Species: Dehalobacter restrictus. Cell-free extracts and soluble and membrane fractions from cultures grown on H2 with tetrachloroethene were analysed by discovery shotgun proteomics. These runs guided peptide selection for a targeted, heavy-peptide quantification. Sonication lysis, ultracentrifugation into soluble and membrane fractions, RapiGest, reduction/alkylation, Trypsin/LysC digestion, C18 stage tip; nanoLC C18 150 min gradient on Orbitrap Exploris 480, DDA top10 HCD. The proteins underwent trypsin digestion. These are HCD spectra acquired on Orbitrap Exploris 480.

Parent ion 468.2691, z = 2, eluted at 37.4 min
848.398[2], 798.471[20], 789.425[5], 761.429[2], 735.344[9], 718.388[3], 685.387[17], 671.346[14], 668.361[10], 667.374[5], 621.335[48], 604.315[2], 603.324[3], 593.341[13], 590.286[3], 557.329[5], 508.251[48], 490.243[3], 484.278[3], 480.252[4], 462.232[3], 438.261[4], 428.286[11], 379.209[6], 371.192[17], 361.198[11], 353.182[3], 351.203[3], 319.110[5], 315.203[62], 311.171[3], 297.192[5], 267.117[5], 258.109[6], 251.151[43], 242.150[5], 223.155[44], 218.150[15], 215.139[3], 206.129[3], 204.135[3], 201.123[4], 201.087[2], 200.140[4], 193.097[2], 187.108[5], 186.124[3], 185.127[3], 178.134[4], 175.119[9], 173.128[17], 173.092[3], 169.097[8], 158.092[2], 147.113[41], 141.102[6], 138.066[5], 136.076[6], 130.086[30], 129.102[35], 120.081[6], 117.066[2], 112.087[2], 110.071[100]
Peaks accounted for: 147.113 (y1); 218.150 (y2); 315.203 (y3); 428.286 (y4); 557.329 (y5); 685.387 (y6); 798.471 (y7); 251.151 (b2); 379.209 (b3); 508.251 (b4); 621.335 (b5); 311.171 (b5++); 718.388 (b6); 789.425 (b7); 129.102 (y1-H2O); 130.086 (y1-NH3); 200.140 (y2-H2O); 201.123 (y2-NH3); 297.192 (y3-H2O); 667.374 (y6-H2O); 668.361 (y6-NH3); 361.198 (b3-H2O); 490.243 (b4-H2O); 603.324 (b5-H2O); 223.155 (a2); 480.252 (a4); 593.341 (a5); 761.429 (a7); 141.102 (internal-PA-CO); 169.097 (internal-PA); 242.150 (internal-LQ); 258.109 (internal-QE); 353.182 (internal-LQE-H2O); 371.192 (internal-LQE); 484.278 (internal-LQEL); 110.071 (H immonium)
Rank 1: HLQELPAK
Match confidence: 0.99
Modified residues: none | Formula: C42H70N12O12 | Intensity explained: 83% | Backbone bonds with an ion: 7 of 7 | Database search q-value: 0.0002 | Protein: Uroporphyrinogen decarboxylase (GQ588_10305, A0A857DK77) | Location: 293-300 | Measured neutral mass: 934.524 Da | Specificity: one end was not made by the enzyme